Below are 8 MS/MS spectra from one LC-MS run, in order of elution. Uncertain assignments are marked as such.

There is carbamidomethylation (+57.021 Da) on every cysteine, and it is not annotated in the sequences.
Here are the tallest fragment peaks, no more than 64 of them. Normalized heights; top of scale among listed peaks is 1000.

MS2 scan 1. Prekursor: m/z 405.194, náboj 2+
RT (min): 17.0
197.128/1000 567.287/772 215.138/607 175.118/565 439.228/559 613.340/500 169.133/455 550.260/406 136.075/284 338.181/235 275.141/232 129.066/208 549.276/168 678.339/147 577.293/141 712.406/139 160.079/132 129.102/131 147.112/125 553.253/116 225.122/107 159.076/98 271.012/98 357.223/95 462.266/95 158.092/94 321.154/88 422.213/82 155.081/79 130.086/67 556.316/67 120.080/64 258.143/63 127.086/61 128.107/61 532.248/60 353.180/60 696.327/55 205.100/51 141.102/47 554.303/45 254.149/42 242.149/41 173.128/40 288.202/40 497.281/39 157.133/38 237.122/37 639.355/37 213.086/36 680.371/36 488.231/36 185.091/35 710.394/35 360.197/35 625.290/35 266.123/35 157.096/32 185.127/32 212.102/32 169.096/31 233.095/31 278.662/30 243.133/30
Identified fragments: 175.12: y1 +R; 462.27: y4 +SIS; 577.29: y5 +D; 678.34: y6 +T; 233.10: b2 +MT; 158.09: y1-NH3; 357.22: y3-H2O; 205.10: a2
Peptide candidates:
1. MTDSISR | 65%
2. anything else | 35%
Measured neutral mass: 808.373 Da

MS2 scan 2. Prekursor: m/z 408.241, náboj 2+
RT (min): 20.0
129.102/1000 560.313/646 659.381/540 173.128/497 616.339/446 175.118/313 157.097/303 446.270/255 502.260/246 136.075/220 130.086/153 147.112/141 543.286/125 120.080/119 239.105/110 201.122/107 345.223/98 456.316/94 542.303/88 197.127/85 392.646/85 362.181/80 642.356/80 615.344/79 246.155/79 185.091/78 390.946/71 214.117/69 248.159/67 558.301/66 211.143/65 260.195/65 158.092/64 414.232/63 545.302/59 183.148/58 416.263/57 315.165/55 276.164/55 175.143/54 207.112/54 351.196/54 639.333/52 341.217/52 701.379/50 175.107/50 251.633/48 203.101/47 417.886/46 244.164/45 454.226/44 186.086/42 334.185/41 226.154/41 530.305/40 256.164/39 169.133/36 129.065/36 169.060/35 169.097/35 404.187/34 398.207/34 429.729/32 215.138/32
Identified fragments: 175.12: y1 +R; 246.16: y2 +A; 345.22: y3 +V; 446.27: y4 +T; 560.31: y5 +N; 659.38: y6 +V; 157.10: b2 +GV; 256.16: b3 +V; 158.09: y1-NH3; 542.30: y5-H2O; 543.29: y5-NH3; 642.36: y6-NH3; 454.23: b5-NH3; 129.10: a2; 173.13: int(TV-CO); 201.12: int(TV); 214.12: int(VN); 315.17: int(VNT); 414.23: int(VVNT)
Peptide candidates:
1. GVVNTVAR | 99%
Chemical formula: C34H62N12O11
Matched intensity: 56%
Measured neutral mass: 814.467 Da
Cleavage: one end was not made by the enzyme

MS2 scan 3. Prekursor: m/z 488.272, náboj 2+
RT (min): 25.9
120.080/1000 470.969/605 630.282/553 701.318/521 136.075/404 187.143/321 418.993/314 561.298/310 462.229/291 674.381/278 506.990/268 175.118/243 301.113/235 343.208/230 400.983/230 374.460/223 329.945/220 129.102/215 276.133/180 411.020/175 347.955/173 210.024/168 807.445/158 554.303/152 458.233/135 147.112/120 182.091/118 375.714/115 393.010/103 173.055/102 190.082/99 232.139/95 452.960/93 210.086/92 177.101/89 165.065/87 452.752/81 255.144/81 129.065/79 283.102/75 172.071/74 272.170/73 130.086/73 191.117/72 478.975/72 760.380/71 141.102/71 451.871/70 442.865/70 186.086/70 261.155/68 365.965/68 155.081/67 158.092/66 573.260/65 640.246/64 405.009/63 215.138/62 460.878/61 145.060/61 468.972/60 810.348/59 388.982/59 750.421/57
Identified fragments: 175.12: y1 +R; 272.17: y2 +P; 554.30: y6; 750.42: y8 +PV; 375.71: y8++; 807.45: y9 +G; 452.75: y10++ +P; 158.09: y1-NH3; 255.14: y2-NH3; 141.10: a2
Peptide candidates:
1. APGPVGPAGPR | 90%
Chemical formula: C43H70N14O12
Matched intensity: 10%
Measured neutral mass: 974.529 Da
Cleavage: one end was not made by the enzyme

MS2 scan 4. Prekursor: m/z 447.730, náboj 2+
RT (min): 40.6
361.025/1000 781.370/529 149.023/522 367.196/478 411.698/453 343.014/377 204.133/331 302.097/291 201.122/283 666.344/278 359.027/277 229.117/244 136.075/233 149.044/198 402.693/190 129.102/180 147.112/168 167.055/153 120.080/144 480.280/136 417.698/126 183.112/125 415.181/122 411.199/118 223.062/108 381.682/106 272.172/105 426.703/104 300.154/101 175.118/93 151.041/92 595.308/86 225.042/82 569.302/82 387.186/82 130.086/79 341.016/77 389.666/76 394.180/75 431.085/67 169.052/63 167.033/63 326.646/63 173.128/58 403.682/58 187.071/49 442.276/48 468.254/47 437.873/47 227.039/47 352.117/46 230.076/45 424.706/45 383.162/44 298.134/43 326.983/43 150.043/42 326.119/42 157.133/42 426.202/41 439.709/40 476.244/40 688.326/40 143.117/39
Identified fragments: 147.11: y1 +K; 204.13: y2 +G; 367.20: y3 +Y; 480.28: y4 +I; 595.31: y5 +D; 666.34: y6 +A; 781.37: y7 +D; 229.12: b2 +ID; 300.15: b3 +A; 415.18: b4 +D; 129.10: y1-H2O; 130.09: y1-NH3; 201.12: a2; 387.19: a4; 302.10: int(DAD); 136.08: Imm-Y
Peptide candidates:
1. IDADIYGK | 99%
Chemical formula: C40H63N9O14
Matched intensity: 38%
Measured neutral mass: 893.445 Da

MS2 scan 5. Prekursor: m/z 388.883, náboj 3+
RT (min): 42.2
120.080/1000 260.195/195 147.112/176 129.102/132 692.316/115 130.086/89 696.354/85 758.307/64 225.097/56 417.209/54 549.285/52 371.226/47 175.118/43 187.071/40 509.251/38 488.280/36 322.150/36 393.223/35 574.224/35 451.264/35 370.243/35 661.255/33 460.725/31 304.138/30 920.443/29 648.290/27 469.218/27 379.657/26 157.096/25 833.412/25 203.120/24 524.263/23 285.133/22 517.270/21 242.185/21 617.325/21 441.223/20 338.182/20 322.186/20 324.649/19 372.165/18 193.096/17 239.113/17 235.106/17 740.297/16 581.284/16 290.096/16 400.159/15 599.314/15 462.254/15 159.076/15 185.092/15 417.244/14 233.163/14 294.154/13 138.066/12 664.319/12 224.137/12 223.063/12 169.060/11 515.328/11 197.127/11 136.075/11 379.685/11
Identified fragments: 175.12: y1 +R; 417.24: y3 +LE; 488.28: y4 +A; 617.33: y5 +E; 239.11: b2 +HT; 338.18: b3 +V; 451.26: b4 +L; 599.31: y5-H2O
Peptide candidates:
1. HTVLPEALER | 90%
Chemical formula: C51H85N15O16
Matched intensity: 6%
Measured neutral mass: 1163.627 Da
Cleavage: one end was not made by the enzyme

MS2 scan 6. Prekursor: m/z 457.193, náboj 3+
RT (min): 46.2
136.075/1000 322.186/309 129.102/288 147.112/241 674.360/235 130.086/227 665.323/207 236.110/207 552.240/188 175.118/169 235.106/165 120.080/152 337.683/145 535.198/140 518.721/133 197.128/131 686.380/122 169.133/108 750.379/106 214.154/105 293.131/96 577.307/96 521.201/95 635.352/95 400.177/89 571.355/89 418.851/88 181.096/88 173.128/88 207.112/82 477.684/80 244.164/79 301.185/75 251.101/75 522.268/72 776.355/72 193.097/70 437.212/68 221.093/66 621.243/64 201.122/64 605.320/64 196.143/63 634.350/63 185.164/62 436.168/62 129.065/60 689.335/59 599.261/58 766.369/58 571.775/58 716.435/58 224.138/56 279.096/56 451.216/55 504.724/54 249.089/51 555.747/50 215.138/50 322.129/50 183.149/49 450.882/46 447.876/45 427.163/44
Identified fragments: 147.11: y1 +K; 301.19: y3 +PG; 555.75: y10++; 599.26: y11++ +S; 418.85: y12+++ +G; 129.10: y1-H2O; 130.09: y1-NH3
Peptide candidates:
1. DGSLICQAGEPGK + a calcium ion in place of two protons (+37.947 Da) (site open) | 40%
2. anything else | 60%
Measured neutral mass: 1368.557 Da

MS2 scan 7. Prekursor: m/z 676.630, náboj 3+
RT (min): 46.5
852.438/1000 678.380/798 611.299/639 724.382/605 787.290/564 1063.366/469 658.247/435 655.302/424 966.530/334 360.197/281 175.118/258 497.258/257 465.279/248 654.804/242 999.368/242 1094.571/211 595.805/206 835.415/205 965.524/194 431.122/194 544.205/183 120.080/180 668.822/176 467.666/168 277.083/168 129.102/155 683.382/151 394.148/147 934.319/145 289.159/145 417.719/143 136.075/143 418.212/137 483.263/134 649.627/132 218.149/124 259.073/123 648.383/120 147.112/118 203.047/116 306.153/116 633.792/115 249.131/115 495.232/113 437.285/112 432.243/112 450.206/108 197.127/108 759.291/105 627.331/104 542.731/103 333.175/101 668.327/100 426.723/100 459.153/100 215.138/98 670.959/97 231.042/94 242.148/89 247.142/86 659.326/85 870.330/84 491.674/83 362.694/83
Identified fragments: 175.12: y1 +R; 289.16: y2 +N; 277.08: b2 +M[Oxidation]E; 431.12: b4 +GD[Dehydrated]; 544.21: b5 +L; 658.25: b6 +N; 787.29: b7 +E; 259.07: b2-H2O; 759.29: a7; 655.30: p-CH4SO+++; 670.96: p-NH3+++
Peptide candidates:
1. M[Oxidation]EGD[Dehydrated]LNEMEIQLNHSNR | 30%
2. M[Oxidation]E[Dehydrated]GDLNEMEIQLNHSNR | 5%
3. anything else | 65%
Measured neutral mass: 2026.868 Da

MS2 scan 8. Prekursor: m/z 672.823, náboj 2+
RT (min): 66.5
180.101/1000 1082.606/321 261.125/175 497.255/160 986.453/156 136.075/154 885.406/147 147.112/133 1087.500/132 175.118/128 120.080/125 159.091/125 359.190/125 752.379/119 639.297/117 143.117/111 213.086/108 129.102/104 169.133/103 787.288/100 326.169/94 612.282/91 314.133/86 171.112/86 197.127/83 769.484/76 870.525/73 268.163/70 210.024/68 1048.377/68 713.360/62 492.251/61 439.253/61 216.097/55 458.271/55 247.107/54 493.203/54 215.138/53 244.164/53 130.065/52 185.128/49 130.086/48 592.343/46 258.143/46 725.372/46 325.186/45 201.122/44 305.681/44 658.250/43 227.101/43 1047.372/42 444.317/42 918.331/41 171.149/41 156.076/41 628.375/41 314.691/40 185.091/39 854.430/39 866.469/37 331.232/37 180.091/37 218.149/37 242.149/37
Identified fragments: 175.12: y1 +R; 713.36: y5; 885.41: y7 +GD; 986.45: y8 +T; 1087.50: y9 +T; 258.14: b3 +SGL; 359.19: b4 +T; 120.08: Imm-F; 136.08: Imm-Y
Peptide candidates:
1. SGLTTGDEYVFR | 85%
2. anything else | 15%
Chemical formula: C59H89N15O21
Matched intensity: 18%
Measured neutral mass: 1343.631 Da
Cleavage: one end was not made by the enzyme

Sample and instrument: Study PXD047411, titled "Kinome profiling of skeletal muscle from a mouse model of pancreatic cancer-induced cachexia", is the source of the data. The biological material was derived from Mus musculus. The sample: strain: C57BL/6J; material: quadriceps muscle; extract: multiplexed kinase inhibitor bead enrichment. Proteins were digested with trypsin. Run on Q Exactive HF, fragmented with HCD.